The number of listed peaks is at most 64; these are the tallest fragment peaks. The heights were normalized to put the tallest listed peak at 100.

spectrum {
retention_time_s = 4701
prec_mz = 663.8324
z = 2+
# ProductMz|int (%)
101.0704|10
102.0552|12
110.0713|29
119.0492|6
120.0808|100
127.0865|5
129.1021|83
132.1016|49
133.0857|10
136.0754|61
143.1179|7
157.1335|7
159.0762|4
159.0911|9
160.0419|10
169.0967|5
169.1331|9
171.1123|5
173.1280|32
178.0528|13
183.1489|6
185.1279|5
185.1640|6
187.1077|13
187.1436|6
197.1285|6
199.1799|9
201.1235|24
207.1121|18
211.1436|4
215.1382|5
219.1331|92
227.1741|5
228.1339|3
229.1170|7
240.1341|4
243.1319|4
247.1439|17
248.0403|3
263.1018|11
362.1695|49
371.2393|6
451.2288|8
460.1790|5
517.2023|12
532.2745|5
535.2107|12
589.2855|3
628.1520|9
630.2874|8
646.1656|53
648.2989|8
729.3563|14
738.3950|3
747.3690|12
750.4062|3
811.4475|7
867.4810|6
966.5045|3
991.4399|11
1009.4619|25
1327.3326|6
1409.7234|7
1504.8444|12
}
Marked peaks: y1 +L = 132.1016, y2 +S = 219.1331, b2 +VF = 247.1439, b3 +D = 362.1695, b5 +LG = 532.2745, b8 +GGT = 747.3690, b10 +FD = 1009.4619, y2-H2O = 201.1235, b8-H2O = 729.3563, b10-H2O = 991.4399, int LGG = 228.1339, F immonium = 120.0808
Match: VFDLGGGTFDVSL
Confidence: firm, 99%
Modifications: none
Formula: C61H91N13O20
Monoisotopic mass: 1325.6503 Da
Cleavages seen: 7 of 12
Protein match: Endoplasmic reticulum chaperone BiP (Hspa5, P20029)

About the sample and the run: Taxon: Mus musculus. The sample: extract: 80% acetonitrile supernatant, HLB solid phase extraction, reduced and alkylated peptides. The peptides were not produced by a protease digestion step. Source instrument: Q Exactive.